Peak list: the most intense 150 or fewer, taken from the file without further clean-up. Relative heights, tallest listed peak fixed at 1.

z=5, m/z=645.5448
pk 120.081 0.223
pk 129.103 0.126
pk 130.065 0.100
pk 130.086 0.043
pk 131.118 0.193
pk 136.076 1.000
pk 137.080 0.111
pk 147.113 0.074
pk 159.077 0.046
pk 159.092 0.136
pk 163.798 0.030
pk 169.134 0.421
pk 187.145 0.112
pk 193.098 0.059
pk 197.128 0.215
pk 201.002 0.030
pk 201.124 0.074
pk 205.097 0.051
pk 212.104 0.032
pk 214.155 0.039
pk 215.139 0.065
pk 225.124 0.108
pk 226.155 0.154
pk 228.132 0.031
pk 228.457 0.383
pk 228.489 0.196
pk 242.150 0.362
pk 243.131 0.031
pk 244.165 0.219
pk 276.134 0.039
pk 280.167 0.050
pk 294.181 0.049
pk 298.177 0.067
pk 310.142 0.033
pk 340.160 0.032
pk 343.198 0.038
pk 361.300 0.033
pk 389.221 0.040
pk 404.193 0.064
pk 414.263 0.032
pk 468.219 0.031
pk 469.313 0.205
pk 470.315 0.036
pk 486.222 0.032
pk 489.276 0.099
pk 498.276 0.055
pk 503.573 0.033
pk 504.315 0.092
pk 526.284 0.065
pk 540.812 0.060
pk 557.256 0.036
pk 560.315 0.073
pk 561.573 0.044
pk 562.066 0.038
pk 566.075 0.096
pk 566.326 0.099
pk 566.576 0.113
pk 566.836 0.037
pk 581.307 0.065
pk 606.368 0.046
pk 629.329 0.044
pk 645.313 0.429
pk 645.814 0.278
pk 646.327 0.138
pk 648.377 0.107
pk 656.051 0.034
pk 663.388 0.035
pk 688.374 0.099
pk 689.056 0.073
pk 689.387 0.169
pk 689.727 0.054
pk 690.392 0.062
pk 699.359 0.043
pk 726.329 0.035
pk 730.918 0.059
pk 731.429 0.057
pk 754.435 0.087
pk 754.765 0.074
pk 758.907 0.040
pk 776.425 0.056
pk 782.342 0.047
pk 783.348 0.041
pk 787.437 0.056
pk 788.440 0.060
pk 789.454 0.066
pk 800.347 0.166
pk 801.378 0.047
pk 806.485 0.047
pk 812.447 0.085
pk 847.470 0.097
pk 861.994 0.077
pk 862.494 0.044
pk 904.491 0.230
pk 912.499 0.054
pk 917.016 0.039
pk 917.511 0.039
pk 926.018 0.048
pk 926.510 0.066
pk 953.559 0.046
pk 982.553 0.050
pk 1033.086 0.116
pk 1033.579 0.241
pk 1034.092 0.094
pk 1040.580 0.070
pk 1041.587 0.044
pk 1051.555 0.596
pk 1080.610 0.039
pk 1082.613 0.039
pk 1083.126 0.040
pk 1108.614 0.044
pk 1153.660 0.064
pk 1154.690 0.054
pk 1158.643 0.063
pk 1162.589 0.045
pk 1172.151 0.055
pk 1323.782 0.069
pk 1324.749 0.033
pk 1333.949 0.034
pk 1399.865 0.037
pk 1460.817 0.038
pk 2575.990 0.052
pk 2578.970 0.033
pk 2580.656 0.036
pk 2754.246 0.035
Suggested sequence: QDLEAWGYPVTLQVYHGLLSFTVHPKPK
Reliability: 0.95
Could also be: QLDEAWGYPVTLQVYHGLLSFTVHPKPK (0.05)
Two adjacent residues could be the other way round.
Modified residues: none
Intensity explained: 39%
Bonds covered: 20 of 27
Measured neutral mass: 3222.688 Da
Peak assignments for the first candidate:
| m/z | ion |
|---|---|
| 136.08 | Y immonium |
| 1033.58 | y18 2+ M+1 |
| 120.08 | F immonium |
| 244.17 | y2 |
| 469.31 | y4 |
| 689.39 | y18 3+ M+1 |
| 800.35 | b7 |
| 226.16 | y2-H2O |
| 159.09 | W immonium |
| 129.10 | y1-H2O |
| 1033.09 | y18 2+ |
| 137.08 | Y immonium M+1 |
| 754.44 | y20 3+ |
| 812.45 | y14 2+ |
| 861.99 | y15 2+ |
| 754.77 | y20 3+ M+1 |
| 147.11 | y1 |
| 689.06 | y18 3+ |
| 1040.58 | y9 |
| 1323.78 | y12 |
| 298.18 | PVT internal |
| 789.45 | y7-NH3 |
| 1153.66 | y10 |
| 730.92 | y13 2+ |
| 689.73 | y18 3+ M+2 |
| 280.17 | PVT-H2O internal |
| 982.55 | y17 2+ |
| 926.02 | y16 2+ |
| 782.34 | b7-H2O |
| 806.49 | y7 |
| 606.37 | y5 |
| 953.56 | y8 |
| 1041.59 | y9 M+1 |
| 862.49 | y15 2+ M+1 |
| 130.09 | y1-NH3 |
| 783.35 | b7-H2O M+1 |
| 1082.61 | y19 2+ |
| 917.51 | y16-H2O 2+ M+1 |
| 917.02 | y16-H2O 2+ |
| 1460.82 | y13 |
| 343.20 | TLQ internal |
| 557.26 | b5 |
| 470.32 | y4 M+1 |
| 486.22 | b4 |

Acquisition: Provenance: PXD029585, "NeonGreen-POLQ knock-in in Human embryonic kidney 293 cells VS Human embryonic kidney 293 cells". Derived from Homo sapiens. Recorded for this sample: strain: HEK-293T; material: nuclear extract; extract: mNeonGreen-Trap immunoprecipitation. For digestion, trypsin was used. Note that the data were acquired on Orbitrap Exploris 480 with HCD fragmentation.